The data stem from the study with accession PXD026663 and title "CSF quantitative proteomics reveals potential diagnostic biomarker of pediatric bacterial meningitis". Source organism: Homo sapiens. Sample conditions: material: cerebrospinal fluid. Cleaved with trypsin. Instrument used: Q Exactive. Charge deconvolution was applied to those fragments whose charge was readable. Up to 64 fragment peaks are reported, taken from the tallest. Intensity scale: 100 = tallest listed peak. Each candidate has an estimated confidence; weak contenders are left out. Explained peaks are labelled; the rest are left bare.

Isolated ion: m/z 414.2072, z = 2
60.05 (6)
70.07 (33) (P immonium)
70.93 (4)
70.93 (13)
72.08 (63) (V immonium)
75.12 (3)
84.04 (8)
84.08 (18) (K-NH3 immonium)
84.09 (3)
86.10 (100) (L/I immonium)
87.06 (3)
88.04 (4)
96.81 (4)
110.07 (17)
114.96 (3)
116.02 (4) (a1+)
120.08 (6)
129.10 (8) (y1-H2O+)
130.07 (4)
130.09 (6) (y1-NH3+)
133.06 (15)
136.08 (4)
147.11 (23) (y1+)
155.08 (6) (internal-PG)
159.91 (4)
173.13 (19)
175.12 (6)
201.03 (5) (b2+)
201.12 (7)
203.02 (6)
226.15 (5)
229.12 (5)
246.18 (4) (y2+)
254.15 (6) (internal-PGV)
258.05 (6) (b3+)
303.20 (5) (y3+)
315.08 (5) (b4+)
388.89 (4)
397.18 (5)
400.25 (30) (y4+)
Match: C[+39.9949]GGGLPGVK
Estimated confidence: 75%
Precursor neutral mass: 826.400 Da